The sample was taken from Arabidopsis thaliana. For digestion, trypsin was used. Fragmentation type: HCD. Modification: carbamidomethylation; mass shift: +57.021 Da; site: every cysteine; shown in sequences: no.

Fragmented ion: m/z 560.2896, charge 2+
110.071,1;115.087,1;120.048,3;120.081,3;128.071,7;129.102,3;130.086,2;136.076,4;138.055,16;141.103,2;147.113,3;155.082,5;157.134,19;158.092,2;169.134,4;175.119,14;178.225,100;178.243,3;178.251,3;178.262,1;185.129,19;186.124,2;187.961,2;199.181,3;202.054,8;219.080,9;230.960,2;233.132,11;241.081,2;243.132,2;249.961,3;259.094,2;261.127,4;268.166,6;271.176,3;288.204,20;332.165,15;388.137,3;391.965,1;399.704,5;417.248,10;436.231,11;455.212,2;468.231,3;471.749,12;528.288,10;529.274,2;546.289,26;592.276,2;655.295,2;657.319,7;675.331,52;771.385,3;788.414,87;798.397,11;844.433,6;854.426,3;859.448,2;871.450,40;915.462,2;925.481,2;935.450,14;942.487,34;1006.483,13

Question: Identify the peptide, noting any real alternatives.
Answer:
1. IAM[Oxidation]LEEELR [near certain]

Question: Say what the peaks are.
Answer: 157.13 = a2, 158.09 = y1-NH3, 175.12 = y1, 185.13 = b2, 219.08 = AM[Oxidation] internal, 233.13 = M[Oxidation]L-CO internal, 241.08 = EE-H2O internal, 243.13 = LE internal, 259.09 = EE internal, 261.13 = M[Oxidation]L internal, 268.17 = b3-CH4SO, 271.18 = y2-NH3, 288.20 = y2, 332.17 = b3, 388.14 = EEE internal, 417.25 = y3, 436.23 = y7-CH4SO++, 468.23 = y7++, 528.29 = precursor-CH4SO++, 546.29 = y4, 657.32 = y5-H2O, 675.33 = y5, 771.39 = y6-NH3, 788.41 = y6, 871.45 = y7-CH4SO, 935.45 = y7, 942.49 = y8-CH4SO, 1006.48 = y8

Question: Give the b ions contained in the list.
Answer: b2 and b3.

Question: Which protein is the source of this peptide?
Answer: Serine/threonine-protein kinase TOUSLED (TOUSLED, Q39238), residues 209 to 217 (other genes whose proteins hold it: 1).

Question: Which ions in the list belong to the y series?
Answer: y1, y2, y3, y4, y5, y6, y7 and y8.